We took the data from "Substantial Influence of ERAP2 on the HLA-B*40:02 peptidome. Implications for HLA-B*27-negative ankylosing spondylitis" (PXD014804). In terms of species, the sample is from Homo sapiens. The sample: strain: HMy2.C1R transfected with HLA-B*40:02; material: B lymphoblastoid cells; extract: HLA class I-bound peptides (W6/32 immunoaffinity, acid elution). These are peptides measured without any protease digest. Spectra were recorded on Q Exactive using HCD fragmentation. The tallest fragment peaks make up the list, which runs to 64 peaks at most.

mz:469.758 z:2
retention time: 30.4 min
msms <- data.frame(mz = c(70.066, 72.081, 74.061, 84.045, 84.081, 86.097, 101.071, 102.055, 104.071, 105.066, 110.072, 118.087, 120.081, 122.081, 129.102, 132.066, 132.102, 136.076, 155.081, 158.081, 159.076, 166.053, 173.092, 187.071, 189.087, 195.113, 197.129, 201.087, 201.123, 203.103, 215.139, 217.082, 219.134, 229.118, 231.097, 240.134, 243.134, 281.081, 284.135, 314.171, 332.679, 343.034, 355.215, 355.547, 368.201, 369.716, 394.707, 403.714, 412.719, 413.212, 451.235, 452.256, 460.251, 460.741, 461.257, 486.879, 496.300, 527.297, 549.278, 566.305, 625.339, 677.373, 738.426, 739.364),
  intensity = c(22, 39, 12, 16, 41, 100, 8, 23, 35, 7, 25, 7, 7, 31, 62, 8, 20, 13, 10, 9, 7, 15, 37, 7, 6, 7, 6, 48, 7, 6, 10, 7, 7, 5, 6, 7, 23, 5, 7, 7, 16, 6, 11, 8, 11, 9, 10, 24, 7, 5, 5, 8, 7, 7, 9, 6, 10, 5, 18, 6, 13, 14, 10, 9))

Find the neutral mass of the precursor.
937.501 Da, i.e. (m/z − 1.00728) × 2.

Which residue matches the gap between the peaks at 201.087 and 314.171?
The gap amounts to 113.084; the matching residue is leucine or isoleucine (L/I) at residue mass 113.084.

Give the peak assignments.
imm(E-H2O) 84.045
imm(L/I) 86.097
imm(E) 102.055
imm(H) 110.072
y1+ 132.102
a2+ 173.092
b2+ 201.087
b3+ 314.171
y6++ 369.716
y4+ 496.300
y5+ 625.339
y6+ 738.426

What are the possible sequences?
1. AEIEHRAL | 0.85
2. AELHAERI | 0.10
Different peptides fit this precursor.

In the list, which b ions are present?
b2 and b3.